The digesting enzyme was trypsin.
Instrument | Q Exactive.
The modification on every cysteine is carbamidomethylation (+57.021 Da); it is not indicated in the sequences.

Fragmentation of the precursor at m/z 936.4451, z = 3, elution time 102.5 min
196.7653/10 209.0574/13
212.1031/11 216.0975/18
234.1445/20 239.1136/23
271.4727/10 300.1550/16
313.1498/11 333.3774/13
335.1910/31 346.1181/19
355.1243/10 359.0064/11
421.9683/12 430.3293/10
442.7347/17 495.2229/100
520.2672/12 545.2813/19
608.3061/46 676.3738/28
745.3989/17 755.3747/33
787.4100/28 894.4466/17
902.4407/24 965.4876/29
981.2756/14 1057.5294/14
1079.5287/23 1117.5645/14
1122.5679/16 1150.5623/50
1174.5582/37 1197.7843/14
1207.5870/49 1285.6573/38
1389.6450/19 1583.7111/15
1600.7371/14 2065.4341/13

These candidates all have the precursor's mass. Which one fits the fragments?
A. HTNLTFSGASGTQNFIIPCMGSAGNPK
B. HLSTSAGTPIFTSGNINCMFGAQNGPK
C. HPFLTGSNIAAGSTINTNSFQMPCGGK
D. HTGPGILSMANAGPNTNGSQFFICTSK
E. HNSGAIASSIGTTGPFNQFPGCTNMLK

D

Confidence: secure, 99%
Labelled peaks:
- 234.1445: y2+
- 335.1910: y3+
- 495.2229: y4+
- 608.3061: y5+
- 755.3747: y6+
- 902.4407: y7+
- 1174.5582: y10+
- 1389.6450: y12+
- 1600.7371: y14+
- 239.1136: b2+
- 676.3738: b7+
- 894.4466: b9+
- 965.4876: b10+
- 1079.5287: b11+
- 1150.5623: b12+
- 1207.5870: b13+
- 1583.7111: y14-NH3+
- 545.2813: b6-H2O+
- 745.3989: b8-H2O+
- 1122.5679: a12+
- 212.1031: int(PN)
- 216.0975: int(NT)
- 313.1498: int(PNT)